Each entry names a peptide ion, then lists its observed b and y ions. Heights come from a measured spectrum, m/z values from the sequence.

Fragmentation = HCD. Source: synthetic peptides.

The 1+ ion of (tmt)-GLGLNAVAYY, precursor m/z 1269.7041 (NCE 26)
- 287.192 = 2.0% b1
- 400.276 = 7.0% b2
- 457.297 = 5.0% b3
- 570.381 = 15.0% b4
- 684.424 = 23.0% b5
- 755.461 = 49.0% b6
- 854.530 = 100.0% b7
- 925.567 = 82.0% b8
- 1088.630 = 60.0% b9

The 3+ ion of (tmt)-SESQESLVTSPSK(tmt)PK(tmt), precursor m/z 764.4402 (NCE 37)
- 317.202 = 12.0% b1
- 376.276 = 13.0% y1
- 415.797 = 5.0% y3^2+
- 446.245 = 23.0% b2
- 459.313 = 2.0% y4^2+
- 473.328 = 100.0% y2
- 507.839 = 64.0% y5^2+
- 533.277 = 16.0% b3
- 551.355 = 30.0% y6^2+
- 601.879 = 30.0% y7^2+
- 651.413 = 14.0% y8^2+
- 661.335 = 25.0% b4
- 707.955 = 5.0% y9^2+
- 751.471 = 7.0% y10^2+
- 790.378 = 37.0% b5
- 815.993 = 4.0% y11^2+
- 830.586 = 6.0% y3
- 877.410 = 62.0% b6
- 880.022 = 3.0% y12^2+
- 909.996 = 21.0% b13^2+
- 917.618 = 11.0% y4
- 923.538 = 4.0% y13^2+
- 958.522 = 1.0% b14^2+
- 988.059 = 3.0% y14^2+
- 990.494 = 49.0% b7
- 1014.671 = 55.0% y5
- 1089.562 = 28.0% b8
- 1101.703 = 21.0% y6
- 1190.610 = 11.0% b9
- 1202.751 = 32.0% y7
- 1277.642 = 8.0% b10
- 1301.819 = 9.0% y8
- 1374.695 = 1.0% b11
- 1414.903 = 2.0% y9
- 1461.727 = 2.0% b12
- 1501.935 = 3.0% y10

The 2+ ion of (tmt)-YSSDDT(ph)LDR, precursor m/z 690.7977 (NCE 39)
- 175.119 = 100.0% y1
- 290.146 = 11.0% y2
- 393.234 = 22.0% b1
- 403.230 = 15.0% y3
- 480.266 = 12.0% b2
- 567.298 = 7.0% b3
- 682.325 = 46.0% b4
- 797.352 = 38.0% b5

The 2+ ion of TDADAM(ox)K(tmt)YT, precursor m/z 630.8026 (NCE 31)
- 120.066 = 2.0% y1
- 217.082 = 100.0% b2
- 283.129 = 16.0% y2
- 288.119 = 28.0% b3
- 394.215 = 2.0% y4^2+
- 403.146 = 34.0% b4
- 429.733 = 3.0% y5^2+
- 474.183 = 13.0% b5
- 489.742 = 23.0% b7^2+
- 522.765 = 4.0% y7^2+
- 571.273 = 5.0% b8^2+
- 621.218 = 6.0% b6
- 640.387 = 85.0% y3
- 787.422 = 51.0% y4
- 858.459 = 39.0% y5
- 973.486 = 32.0% y6
- 978.476 = 8.0% b7
- 1044.523 = 17.0% y7
- 1159.550 = 2.0% y8

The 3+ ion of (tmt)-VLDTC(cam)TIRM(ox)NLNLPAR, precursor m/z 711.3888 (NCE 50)
- 172.108 = 3.0% y3^2+
- 175.119 = 100.0% y1
- 246.156 = 5.0% y2
- 329.239 = 61.0% b1
- 343.209 = 34.0% y3
- 442.323 = 34.0% b2
- 456.293 = 14.0% y4
- 557.350 = 93.0% b3
- 570.336 = 12.0% y5
- 594.834 = 5.0% b8^2+
- 657.869 = 3.0% y11^2+
- 658.397 = 20.0% b4
- 683.420 = 10.0% y6
- 797.463 = 13.0% y7
- 818.428 = 14.0% b5
- 919.476 = 14.0% b6
- 1032.560 = 3.0% b7

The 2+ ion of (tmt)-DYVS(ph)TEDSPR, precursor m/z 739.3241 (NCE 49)
- 175.119 = 67.0% y1
- 272.172 = 31.0% y2
- 345.197 = 100.0% b1
- 359.204 = 69.0% y3
- 474.231 = 8.0% y4
- 508.260 = 38.0% b2
- 603.273 = 3.0% y5
- 607.329 = 11.0% b3
- 704.321 = 2.0% y6

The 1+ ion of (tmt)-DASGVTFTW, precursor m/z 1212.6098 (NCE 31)
- 205.097 = 2.0% y1
- 306.145 = 5.0% y2
- 345.197 = 28.0% b1
- 416.234 = 24.0% b2
- 503.266 = 30.0% b3
- 560.288 = 74.0% b4
- 659.356 = 100.0% b5
- 760.404 = 88.0% b6
- 907.472 = 58.0% b7
- 1008.520 = 45.0% b8

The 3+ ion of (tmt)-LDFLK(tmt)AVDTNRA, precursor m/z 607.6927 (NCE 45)
- 246.156 = 9.0% y2
- 343.254 = 24.0% b1
- 360.199 = 9.0% y3
- 458.281 = 82.0% b2
- 461.247 = 100.0% y4
- 538.349 = 43.0% b5^2+
- 573.868 = 31.0% b6^2+
- 576.274 = 11.0% y5
- 605.350 = 36.0% b3
- 608.864 = 5.0% y9^2+
- 623.402 = 10.0% b7^2+
- 675.342 = 14.0% y6
- 680.916 = 35.0% b8^2+
- 682.398 = 12.0% y10^2+
- 718.434 = 21.0% b4
- 739.912 = 5.0% y11^2+
- 746.379 = 14.0% y7
- 788.461 = 8.0% b10^2+
- 1103.637 = 4.0% y8

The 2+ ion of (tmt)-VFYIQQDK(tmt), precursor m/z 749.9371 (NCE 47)
- 329.239 = 100.0% b1
- 376.276 = 44.0% y1
- 476.307 = 62.0% b2
- 491.303 = 9.0% y2
- 619.361 = 7.0% y3
- 639.370 = 29.0% b3
- 747.420 = 4.0% y4
- 752.454 = 6.0% b4
- 860.504 = 2.0% y5
- 880.513 = 2.0% b5

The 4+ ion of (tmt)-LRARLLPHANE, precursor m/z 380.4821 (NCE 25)
- 148.060 = 16.0% y1
- 262.103 = 7.0% y2
- 318.225 = 2.0% b6^3+
- 333.140 = 1.0% y3
- 350.576 = 11.0% b7^3+
- 396.263 = 100.0% b8^3+
- 419.942 = 33.0% b9^3+
- 457.956 = 47.0% b10^3+
- 476.835 = 2.0% b6^2+
- 525.361 = 5.0% b7^2+
- 593.890 = 5.0% b8^2+